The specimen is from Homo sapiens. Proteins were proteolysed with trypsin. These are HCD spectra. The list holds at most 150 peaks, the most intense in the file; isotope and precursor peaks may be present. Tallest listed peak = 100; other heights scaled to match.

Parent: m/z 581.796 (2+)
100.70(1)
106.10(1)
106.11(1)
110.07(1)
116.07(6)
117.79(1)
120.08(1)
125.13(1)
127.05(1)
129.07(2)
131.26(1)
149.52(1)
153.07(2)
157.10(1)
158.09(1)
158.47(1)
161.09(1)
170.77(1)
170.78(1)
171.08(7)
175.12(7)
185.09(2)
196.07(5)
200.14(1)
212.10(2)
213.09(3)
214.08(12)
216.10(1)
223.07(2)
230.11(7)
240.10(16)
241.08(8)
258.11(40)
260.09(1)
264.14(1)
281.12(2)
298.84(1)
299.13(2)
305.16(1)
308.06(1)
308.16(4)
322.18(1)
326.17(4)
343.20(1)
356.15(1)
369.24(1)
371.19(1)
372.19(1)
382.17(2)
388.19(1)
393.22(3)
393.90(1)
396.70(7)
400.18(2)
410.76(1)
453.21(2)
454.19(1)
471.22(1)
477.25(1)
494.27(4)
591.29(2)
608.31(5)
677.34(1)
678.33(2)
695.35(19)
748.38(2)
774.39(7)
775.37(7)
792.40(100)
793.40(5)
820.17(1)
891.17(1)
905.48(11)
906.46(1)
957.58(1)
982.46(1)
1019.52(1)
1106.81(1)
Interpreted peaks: 175.12 = y_1 +R | 322.18 = y_2 +F | 393.22 = y_3 +A | 494.27 = y_4 +T | 608.31 = y_5 +N | 695.35 = y_6 +S | 792.40 = y_7 +P | 396.70 = y_7²⁺ | 905.48 = y_8 +L | 1019.52 = y_9 +N | 258.11 = b_2 +[+42.0106]-TN | 371.19 = b_3 +L | 158.09 = y_1-NH3 | 305.16 = y_2-NH3 | 477.25 = y_4-NH3 | 591.29 = y_5-NH3 | 677.34 = y_6-H2O | 774.39 = y_7-H2O | 775.37 = y_7-NH3 | 388.19 = y_7-NH3²⁺ | 240.10 = b_2-H2O | 241.08 = b_2-NH3 | 116.07 = a_1 | 230.11 = a_2 | 343.20 = a_3 | 157.10 = int(PS-CO) | 185.09 = int(PS) | 216.10 = int(NT) | 281.12 = int(PSN-H2O) | 299.13 = int(PSN) | 400.18 = int(PSNT) | 471.22 = int(PSNTA) | 120.08 = imm. F | 793.40 = y_7 iso1
Ranking:
1) [+42.0106]-TNLPSNTAFR 99%
Mods: acetylation on the N-terminus | Intensity explained: 79% | Measured neutral mass: 1161.577 Da